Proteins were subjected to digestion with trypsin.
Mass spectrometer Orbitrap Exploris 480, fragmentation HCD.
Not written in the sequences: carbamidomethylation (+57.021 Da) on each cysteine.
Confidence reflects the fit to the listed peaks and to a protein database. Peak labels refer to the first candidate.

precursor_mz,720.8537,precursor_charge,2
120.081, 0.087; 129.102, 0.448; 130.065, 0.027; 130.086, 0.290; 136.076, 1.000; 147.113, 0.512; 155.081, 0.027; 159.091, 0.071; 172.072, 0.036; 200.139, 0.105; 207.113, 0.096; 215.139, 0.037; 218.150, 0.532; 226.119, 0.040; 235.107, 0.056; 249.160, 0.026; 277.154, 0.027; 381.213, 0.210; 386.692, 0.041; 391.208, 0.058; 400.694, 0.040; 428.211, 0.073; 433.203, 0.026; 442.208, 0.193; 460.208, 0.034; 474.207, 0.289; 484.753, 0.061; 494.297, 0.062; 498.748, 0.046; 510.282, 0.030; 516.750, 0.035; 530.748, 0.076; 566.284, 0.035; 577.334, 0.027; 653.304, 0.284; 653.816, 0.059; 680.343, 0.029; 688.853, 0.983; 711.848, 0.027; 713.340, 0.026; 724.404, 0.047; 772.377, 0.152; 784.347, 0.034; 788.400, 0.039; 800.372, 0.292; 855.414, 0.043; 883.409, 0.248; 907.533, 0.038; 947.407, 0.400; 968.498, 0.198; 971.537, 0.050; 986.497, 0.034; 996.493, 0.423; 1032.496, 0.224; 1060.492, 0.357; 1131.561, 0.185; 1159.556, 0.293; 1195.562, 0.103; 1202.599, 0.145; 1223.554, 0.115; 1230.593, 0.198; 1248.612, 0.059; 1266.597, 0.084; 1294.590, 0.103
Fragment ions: y1 +K = 147.113, y2 +A = 218.150, y3 +Y = 381.213, y4 +L = 494.297, y6 +FM[Oxidation] = 788.400, b2 +YA = 235.107, b3 +R = 391.208, b5 +FD = 653.304, b6 +F = 800.372, b6^2 = 400.694, b7 +M[Oxidation] = 947.407, b7^2 = 474.207, b8 +L = 1060.492, b8^2 = 530.748, b9 +Y = 1223.554, b10 +A = 1294.590, y1-H2O = 129.102, y1-NH3 = 130.086, y2-H2O = 200.139, y5-CH4SO = 577.334, y6-CH4SO = 724.404, y8-CH4SO = 986.497, y8-H2O^2 = 516.750, b7-CH4SO = 883.409, b8-CH4SO = 996.493, b9-CH4SO = 1159.556, b10-CH4SO = 1230.593, a2 = 207.113, a6 = 772.377, a8 = 1032.496, a9 = 1195.562, a10 = 1266.597, precursor-CH4SO^2 = 688.853, precursor-H2O^2 = 711.848, int LY-CO = 249.160, int LY = 277.154, immonium F = 120.081, immonium Y = 136.076
Peptide call: YARFDFM[Oxidation]LYAK
Probability correct: 99%
Alternatives: none
Mods: oxidation on M7 | Theoretical neutral mass: 1439.6908 Da